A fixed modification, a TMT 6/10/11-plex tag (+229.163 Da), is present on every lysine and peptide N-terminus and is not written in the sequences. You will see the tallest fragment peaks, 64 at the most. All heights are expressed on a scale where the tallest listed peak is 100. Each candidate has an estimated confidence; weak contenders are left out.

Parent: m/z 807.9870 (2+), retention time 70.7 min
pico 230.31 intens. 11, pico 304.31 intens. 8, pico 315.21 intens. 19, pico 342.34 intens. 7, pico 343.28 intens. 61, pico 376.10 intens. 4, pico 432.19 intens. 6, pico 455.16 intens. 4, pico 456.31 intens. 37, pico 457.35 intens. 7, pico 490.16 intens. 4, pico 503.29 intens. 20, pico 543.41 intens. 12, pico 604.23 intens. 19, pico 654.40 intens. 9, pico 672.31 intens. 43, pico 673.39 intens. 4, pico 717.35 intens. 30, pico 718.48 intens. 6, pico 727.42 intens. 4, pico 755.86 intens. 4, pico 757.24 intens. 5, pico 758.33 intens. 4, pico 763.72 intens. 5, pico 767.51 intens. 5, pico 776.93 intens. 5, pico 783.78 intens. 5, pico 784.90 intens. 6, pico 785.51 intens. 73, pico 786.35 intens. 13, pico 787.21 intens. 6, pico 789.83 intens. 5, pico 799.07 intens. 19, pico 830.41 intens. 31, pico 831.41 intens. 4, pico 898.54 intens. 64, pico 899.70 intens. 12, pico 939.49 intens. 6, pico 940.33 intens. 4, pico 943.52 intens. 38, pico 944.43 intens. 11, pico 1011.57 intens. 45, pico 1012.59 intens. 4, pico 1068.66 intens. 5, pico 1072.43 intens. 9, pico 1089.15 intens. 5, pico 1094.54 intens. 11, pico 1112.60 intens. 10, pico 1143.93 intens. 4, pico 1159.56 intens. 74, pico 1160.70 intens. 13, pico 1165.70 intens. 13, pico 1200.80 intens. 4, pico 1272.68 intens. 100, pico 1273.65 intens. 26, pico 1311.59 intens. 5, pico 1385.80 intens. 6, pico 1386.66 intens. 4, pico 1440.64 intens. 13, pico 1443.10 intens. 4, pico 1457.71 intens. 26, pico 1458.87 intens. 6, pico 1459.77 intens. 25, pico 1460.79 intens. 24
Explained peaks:
304.31 → y2
315.21 → a1
343.28 → b1
432.19 → y3
456.31 → b2
457.35 → b2 isotope
503.29 → y4
543.41 → b3
604.23 → y5
654.40 → b4-H2O
672.31 → b4
673.39 → b4 isotope
717.35 → y6
718.48 → y6 isotope
767.51 → b5-H2O
785.51 → b5
786.35 → b5 isotope
799.07 → precursor-H2O²⁺
830.41 → y7
831.41 → y7 isotope
898.54 → b6
899.70 → b6 isotope
943.52 → y8
944.43 → y8 isotope
1011.57 → b7
1012.59 → b7 isotope
1072.43 → y9
1094.54 → b8-H2O
1112.60 → b8
1159.56 → y10
1160.70 → y10 isotope
1165.70 → b9-H2O
1272.68 → y11
1273.65 → y11 isotope
Assignment: IISELILTAQER, confident, 99%
PTMs: only the fixed ones; Source protein: Far upstream element-binding protein 3 (FUBP3, Q96I24); Protein positions: 316-327; Organism: Homo sapiens; Observed mass: 1613.959 Da; Cleavage: one end was not made by the enzyme; Order not fixed by the main ion series: E11-R12

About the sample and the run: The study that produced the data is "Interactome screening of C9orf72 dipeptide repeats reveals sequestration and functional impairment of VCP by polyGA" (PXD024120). The sample material stems from Homo sapiens. Conditions of this sample: strain: HEK293T; material: cells; extract: streptavidin pull-down of biotinylated proteins; mixed conditions: BioID2 alone, BioID2-polyGP, -polyGA, -polyPA, -polyGR, -polyPR, pools. Proteins were subjected to digestion with trypsin. Instrument = Orbitrap Fusion Lumos; fragmentation = CID. Fragment tolerance: 0.5 m/z.